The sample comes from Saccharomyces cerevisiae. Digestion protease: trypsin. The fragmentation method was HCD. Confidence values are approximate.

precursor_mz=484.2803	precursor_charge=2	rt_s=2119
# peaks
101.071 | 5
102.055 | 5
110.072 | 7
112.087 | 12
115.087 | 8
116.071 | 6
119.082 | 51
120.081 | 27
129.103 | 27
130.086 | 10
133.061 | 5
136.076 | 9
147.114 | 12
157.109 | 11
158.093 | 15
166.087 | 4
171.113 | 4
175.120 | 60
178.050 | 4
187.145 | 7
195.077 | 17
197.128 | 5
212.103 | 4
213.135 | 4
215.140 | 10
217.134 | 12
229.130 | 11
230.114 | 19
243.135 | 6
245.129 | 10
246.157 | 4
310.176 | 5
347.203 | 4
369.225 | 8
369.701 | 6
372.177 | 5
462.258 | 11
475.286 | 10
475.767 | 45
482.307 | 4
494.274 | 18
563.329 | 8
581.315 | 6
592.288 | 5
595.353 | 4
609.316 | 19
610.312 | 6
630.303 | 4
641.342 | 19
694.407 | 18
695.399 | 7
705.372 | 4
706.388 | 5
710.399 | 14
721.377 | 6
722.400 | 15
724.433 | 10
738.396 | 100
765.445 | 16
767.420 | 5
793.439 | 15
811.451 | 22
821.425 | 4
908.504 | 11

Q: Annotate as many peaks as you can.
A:
| m/z | ion |
|---|---|
| 175.12 | y1 +R |
| 246.16 | y2 +A |
| 563.33 | y5 +GFL |
| 710.40 | y6 +F |
| 811.45 | y7 +T |
| 609.32 | b5 |
| 722.40 | b6 +L |
| 793.44 | b7 +A |
| 157.11 | y1-H2O |
| 158.09 | y1-NH3 |
| 229.13 | y2-NH3 |
| 592.29 | b5-NH3 |
| 705.37 | b6-NH3 |
| 694.41 | a6 |
| 765.45 | a7 |
| 475.77 | precursor-NH3²⁺ |
| 112.09 | immonium R-NH3 |
| 120.08 | immonium F |

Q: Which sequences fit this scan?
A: RTFGFLAR - high, 99%

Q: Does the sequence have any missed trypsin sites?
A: The chain stayed uncut after R1, which makes 1.

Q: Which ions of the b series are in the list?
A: b5, b6 and b7.

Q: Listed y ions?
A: y1, y2, y5, y6 and y7.